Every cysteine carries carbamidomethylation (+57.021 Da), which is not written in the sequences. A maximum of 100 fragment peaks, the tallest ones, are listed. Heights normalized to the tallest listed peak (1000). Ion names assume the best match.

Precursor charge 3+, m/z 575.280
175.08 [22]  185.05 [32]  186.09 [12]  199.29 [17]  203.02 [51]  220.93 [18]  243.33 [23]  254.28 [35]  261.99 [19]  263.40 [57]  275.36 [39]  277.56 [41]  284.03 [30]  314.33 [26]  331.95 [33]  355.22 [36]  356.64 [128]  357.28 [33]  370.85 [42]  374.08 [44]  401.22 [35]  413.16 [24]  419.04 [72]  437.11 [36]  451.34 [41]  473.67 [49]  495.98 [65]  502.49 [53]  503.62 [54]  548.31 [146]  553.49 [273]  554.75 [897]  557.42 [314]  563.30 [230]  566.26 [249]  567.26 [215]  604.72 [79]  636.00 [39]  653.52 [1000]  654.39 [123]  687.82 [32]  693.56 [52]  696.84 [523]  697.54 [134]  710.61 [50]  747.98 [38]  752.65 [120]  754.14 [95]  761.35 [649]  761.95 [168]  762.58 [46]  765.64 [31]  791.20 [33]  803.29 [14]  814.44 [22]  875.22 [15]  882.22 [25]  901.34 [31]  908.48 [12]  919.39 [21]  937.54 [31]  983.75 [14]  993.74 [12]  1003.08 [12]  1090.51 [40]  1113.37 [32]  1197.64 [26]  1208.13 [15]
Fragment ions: 413.16 is y(3), 604.72 is y(12)(2+), 653.52 is y(13)(2+), 696.84 is y(14)(2+), 761.35 is y(15)(2+), 203.02 is b(2), 331.95 is b(3), 419.04 is b(4), 185.05 is b(2)-18, 752.65 is y(15)-18(2+) or y(15)-17(2+)
Best match: TTESPPSPGTTTPGHTR (highly likely)
Calculated mass: 1722.8173 Da | Share of listed intensity explained: 37% | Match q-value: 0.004 | From protein: Mucin-5B (MUC5B, Q9HC84) | Precursor neutral mass: 1722.818 Da | Order not fixed by the main ion series: P6-G14, H15-R17

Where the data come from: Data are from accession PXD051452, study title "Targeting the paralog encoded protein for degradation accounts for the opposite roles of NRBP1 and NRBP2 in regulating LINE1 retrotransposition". The sample material stems from Homo sapiens. Conditions of this sample: strain: MCF-7; material: cells; extract: immunoprecipitate, in-gel trypsin digest. The peptides result from digestion with trypsin. Expect fragment mass errors of up to 0.5 m/z.